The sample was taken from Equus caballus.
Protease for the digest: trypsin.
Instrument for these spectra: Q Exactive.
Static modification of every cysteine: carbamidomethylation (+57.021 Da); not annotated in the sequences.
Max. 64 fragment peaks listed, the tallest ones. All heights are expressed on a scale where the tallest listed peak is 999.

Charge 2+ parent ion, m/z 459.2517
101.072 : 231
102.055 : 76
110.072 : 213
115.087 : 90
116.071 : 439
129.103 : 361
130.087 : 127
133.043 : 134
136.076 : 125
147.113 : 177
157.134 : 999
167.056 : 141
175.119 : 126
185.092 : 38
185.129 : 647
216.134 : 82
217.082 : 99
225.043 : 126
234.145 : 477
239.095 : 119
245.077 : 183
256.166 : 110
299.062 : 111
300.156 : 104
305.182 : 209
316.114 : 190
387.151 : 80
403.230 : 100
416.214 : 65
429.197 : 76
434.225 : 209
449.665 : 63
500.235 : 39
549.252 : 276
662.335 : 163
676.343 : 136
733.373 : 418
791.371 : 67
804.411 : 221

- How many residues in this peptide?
  A total of 9 residues.

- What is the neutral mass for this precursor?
  Take the m/z, subtract 1.00728, multiply what remains by 2, and you get 916.489 Da.

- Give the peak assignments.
  147.11 -> y1 +K; 234.15 -> y2 +S; 305.18 -> y3 +A; 434.23 -> y4 +E; 549.25 -> y5 +D; 662.34 -> y6 +I; 733.37 -> y7 +A; 804.41 -> y8 +A; 185.13 -> b2 +LA; 256.17 -> b3 +A; 129.10 -> y1-H2O; 130.09 -> y1-NH3; 216.13 -> y2-H2O; 416.21 -> y4-H2O; 157.13 -> a2; 217.08 -> internal DE-CO; 245.08 -> internal DE; 300.16 -> internal AID; 316.11 -> internal DEA; 429.20 -> internal AIDE; 102.06 -> imm E

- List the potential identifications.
  LAAIDEASK
Reliability: 99%

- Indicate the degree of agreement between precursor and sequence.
  Compared with the calculated m/z (459.2506), the error amounts to +2.5 ppm.

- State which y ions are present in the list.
  y1, y2, y3, y4, y5, y6, y7 and y8.

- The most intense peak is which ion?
  At m/z 157.134 the ion is a2, which denotes the first 2 residues (LA), charge 1+, minus CO.